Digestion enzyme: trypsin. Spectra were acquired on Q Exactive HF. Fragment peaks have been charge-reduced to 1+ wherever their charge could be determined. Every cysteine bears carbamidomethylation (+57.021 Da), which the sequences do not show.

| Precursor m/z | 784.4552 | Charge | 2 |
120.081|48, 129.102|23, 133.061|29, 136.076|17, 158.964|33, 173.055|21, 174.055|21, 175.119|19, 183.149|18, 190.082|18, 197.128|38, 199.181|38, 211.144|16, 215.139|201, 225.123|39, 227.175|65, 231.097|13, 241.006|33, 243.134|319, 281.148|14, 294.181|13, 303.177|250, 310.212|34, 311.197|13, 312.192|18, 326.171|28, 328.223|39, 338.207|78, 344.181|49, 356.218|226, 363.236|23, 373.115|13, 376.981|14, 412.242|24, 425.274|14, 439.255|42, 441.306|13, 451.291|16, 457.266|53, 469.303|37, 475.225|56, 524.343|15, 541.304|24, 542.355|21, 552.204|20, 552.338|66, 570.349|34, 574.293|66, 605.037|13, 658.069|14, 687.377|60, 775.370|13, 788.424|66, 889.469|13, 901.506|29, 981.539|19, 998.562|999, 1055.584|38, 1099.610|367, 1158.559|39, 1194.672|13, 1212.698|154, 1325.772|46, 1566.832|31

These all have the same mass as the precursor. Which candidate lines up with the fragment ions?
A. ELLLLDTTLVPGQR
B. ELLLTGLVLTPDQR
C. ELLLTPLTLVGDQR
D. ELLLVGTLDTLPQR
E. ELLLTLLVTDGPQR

C (ELLLTPLTLVGDQR). Match counts for b and y ions: 8 for A, 10 for B, 15 for C, 9 for D and 10 for E.

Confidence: near certain
Interpreted peaks: 175.119 is y1 | 303.177 is y2 | 475.225 is y4 | 574.293 is y5 | 687.377 is y6 | 788.424 is y7 | 901.506 is y8 | 998.562 is y9 | 1099.610 is y10 | 1212.698 is y11 | 1325.772 is y12 | 243.134 is b2 | 356.218 is b3 | 469.303 is b4 | 570.349 is b5 | 981.539 is y9-NH3 | 541.304 is y10-H2O^2 | 1194.672 is y11-H2O | 225.123 is b2-H2O | 338.207 is b3-H2O | 451.291 is b4-H2O | 552.338 is b5-H2O | 215.139 is a2 | 328.223 is a3 | 441.306 is a4 | 542.355 is a5 | 173.055 is internal-GD | 183.149 is internal-PL-CO | 199.181 is internal-LL-CO | 211.144 is internal-PL | 227.175 is internal-LL | 294.181 is internal-LTP-H2O | 312.192 is internal-LTP | 425.274 is internal-LLTP | 524.343 is internal-PLTLV